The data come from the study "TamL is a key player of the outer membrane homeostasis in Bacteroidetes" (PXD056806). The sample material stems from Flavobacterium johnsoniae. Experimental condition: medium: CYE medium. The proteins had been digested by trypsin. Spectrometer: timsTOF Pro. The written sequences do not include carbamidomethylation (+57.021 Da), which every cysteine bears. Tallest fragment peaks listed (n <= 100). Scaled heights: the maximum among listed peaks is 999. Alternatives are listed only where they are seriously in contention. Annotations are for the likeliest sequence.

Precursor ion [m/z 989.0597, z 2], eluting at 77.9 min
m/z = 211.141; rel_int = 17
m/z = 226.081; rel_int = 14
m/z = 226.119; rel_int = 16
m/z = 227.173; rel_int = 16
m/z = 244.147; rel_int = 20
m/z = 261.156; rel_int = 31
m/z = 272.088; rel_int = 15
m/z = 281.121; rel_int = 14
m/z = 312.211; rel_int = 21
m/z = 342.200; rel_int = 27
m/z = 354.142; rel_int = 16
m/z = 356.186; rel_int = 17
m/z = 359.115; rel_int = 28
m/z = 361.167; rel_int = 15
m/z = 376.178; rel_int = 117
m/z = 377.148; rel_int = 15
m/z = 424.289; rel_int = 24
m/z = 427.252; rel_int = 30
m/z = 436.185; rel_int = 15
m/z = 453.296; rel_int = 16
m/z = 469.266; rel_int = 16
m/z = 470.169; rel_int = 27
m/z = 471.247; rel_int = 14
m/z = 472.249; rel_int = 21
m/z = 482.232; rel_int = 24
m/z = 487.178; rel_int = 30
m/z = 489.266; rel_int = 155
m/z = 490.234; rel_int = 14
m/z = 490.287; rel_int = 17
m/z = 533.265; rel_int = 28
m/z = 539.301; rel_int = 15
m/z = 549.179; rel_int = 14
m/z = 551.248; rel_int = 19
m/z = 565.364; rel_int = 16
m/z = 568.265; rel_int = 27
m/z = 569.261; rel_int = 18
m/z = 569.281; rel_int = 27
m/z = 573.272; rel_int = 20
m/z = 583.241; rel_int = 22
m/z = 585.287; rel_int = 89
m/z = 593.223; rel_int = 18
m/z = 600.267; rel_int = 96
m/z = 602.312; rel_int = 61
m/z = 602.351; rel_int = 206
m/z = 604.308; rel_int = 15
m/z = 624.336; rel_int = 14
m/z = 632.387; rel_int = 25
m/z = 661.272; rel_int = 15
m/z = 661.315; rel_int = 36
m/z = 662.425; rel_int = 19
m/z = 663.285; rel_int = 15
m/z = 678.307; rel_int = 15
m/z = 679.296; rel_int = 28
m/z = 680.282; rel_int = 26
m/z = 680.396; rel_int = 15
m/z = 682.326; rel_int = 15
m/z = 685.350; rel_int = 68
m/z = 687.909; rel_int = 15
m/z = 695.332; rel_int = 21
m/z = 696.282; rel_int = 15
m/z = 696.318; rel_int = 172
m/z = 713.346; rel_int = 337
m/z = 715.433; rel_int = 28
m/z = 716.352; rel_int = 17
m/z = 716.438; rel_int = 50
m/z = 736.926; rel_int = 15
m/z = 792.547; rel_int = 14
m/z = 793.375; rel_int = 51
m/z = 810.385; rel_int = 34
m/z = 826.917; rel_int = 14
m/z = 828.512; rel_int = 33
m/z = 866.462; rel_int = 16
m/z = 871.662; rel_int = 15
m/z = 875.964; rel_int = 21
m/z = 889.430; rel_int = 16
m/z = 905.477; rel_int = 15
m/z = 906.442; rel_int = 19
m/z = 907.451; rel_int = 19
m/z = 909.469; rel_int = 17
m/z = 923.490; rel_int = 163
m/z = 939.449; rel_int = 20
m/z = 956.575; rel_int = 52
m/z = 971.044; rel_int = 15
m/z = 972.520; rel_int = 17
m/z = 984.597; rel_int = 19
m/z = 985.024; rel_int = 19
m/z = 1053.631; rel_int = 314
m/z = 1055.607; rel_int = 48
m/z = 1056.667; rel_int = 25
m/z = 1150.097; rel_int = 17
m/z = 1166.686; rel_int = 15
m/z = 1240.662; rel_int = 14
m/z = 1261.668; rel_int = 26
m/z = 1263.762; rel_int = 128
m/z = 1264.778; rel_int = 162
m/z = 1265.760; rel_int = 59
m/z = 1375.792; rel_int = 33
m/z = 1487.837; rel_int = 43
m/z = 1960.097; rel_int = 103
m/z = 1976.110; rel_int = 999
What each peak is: y3 +GGK (261.156) | y4 +D (376.178) | y5 +I (489.266) | y6 +I (602.351) | y7 +I (715.433) | y8 +L (828.512) | y9 +Q (956.575) | y10 +P (1053.631) | y12 +PL (1263.762) | y12++ (632.387) | b2 +LL (227.173) | b3 +D (342.200) | b4 +E (471.247) | b5 +N (585.287) | b6 +Q (713.346) | b7 +P (810.385) | b8 +L (923.490) | b11 +PQL (1261.668) | b13 +II (1487.837) | y13-NH3++ (687.909) | y16-H2O++ (866.462) | b5-NH3 (568.265) | b6-H2O (695.332) | b6-NH3 (696.318) | b7-NH3 (793.375) | b8-H2O (905.477) | b8-NH3 (906.442) | a6 (685.350) | p (1976.110) | internal QP (226.119) | internal DENQ (487.178) | internal PLPQLI (662.425) | y7 13C (716.438) | b8-NH3 13C (907.451)
Rank 1: LLDENQPLPQLIIIDGGK with an M+1 precursor
Estimated confidence: highly likely
Modified residues: none
Elemental formula: C89H150N22O28
Bond coverage: 14 of 17
Precursor neutral mass: 1976.105 Da (M+1 peak)
Order not fixed by the main ion series: G16-K18